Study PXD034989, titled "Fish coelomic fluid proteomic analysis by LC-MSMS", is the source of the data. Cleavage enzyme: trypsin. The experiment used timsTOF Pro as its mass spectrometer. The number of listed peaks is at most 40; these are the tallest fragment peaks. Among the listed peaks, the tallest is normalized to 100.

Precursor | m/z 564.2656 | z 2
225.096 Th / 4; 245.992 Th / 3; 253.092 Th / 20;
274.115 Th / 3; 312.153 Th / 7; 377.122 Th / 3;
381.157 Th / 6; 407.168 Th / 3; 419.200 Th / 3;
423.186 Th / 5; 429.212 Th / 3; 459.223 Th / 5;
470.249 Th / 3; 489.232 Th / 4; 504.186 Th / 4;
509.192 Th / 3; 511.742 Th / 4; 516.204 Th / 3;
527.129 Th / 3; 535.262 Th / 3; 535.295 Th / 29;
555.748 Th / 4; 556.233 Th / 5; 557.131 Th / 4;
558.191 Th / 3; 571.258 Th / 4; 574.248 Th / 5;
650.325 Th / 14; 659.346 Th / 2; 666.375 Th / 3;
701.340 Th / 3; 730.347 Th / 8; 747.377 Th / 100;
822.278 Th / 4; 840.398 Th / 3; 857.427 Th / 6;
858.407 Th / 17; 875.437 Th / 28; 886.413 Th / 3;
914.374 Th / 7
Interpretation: DHQPDVFNR
Probability: 0.99
Modified residues: none | Mass error: +1.0 ppm | Intensity explained: 74% | Bonds covered: 4 of 8 | Measured neutral mass: 1126.517 Da | Order not shown by the fragments: D1-H2, V6-R9
Annotated peaks:
225.096 Th / 4 <a(2)>; 245.992 Th / 3 <?>; 253.092 Th / 20 <b(2)>;
274.115 Th / 3 <?>; 312.153 Th / 7 <internal-PDV>; 377.122 Th / 3 <?>;
381.157 Th / 6 <b(3)>; 407.168 Th / 3 <?>; 419.200 Th / 3 <y(3)-NH3>;
423.186 Th / 5 <?>; 429.212 Th / 3 <y(7)-H2O²⁺>; 459.223 Th / 5 <internal-PDVF>;
470.249 Th / 3 <?>; 489.232 Th / 4 <?>; 504.186 Th / 4 <?>;
509.192 Th / 3 <?>; 511.742 Th / 4 <?>; 516.204 Th / 3 <?>;
527.129 Th / 3 <?>; 535.262 Th / 3 <?>; 535.295 Th / 29 <y(4)>;
555.748 Th / 4 <precursor-NH3²⁺>; 556.233 Th / 5 <?>; 557.131 Th / 4 <?>;
558.191 Th / 3 <?>; 571.258 Th / 4 <?>; 574.248 Th / 5 <?>;
650.325 Th / 14 <y(5)>; 659.346 Th / 2 <?>; 666.375 Th / 3 <?>;
701.340 Th / 3 <?>; 730.347 Th / 8 <y(6)-NH3>; 747.377 Th / 100 <y(6)>;
822.278 Th / 4 <?>; 840.398 Th / 3 <?>; 857.427 Th / 6 <y(7)-H2O>;
858.407 Th / 17 <y(7)-NH3>; 875.437 Th / 28 <y(7)>; 886.413 Th / 3 <?>;
914.374 Th / 7 <?>